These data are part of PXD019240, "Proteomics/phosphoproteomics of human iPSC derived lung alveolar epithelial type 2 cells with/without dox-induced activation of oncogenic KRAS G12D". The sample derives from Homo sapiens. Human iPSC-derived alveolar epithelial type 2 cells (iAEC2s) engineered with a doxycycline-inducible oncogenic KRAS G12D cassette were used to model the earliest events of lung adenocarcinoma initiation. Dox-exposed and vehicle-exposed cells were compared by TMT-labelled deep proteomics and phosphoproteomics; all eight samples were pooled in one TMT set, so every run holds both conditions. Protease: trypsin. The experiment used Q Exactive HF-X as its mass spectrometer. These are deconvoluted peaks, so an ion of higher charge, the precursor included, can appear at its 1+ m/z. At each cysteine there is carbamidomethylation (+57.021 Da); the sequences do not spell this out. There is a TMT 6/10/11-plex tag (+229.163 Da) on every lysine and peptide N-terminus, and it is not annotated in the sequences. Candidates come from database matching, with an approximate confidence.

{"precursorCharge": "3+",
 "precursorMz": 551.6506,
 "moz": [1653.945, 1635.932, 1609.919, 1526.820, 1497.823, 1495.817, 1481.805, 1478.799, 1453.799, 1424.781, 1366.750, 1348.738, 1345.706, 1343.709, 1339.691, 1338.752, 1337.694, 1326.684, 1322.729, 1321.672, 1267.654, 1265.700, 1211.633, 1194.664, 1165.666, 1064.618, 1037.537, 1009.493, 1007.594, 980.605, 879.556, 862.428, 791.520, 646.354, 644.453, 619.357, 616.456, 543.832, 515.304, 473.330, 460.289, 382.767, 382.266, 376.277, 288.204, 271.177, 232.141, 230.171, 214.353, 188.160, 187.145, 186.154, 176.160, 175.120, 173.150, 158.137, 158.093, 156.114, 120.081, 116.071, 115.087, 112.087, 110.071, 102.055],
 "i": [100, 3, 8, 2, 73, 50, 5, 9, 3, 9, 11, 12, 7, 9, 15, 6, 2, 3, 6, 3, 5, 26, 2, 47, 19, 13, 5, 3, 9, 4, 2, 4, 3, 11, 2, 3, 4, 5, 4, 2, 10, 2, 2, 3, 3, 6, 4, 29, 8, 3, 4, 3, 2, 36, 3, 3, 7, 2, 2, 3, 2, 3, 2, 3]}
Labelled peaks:
- y1, 175.120
- y2, 288.204
- y4, 460.289
- y6, 646.354
- y8, 862.428
- y9, 1009.493
- y10, 1366.750
- b2, 644.453
- b3, 791.520
- b5, 1007.594
- b6, 1064.618
- y1-NH3, 158.093
- y2-NH3, 271.177
- a2, 616.456
- immonium E, 102.055
- immonium R-NH3, 112.087
- immonium F, 120.081
- tag ion, 230.171
Call: GKFSEGEATLR
Confidence: near certain
Mods: only the fixed ones
Chemical formula: C67[13C]8H123N17[15N]2O22
Calculated monoisotopic mass: 1651.9299 Da
Backbone bonds with an ion: 8 of 10
Protein: Glutamine--tRNA ligase (QARS1, P47897)
Taxon: Homo sapiens
Observed mass: 1651.930 Da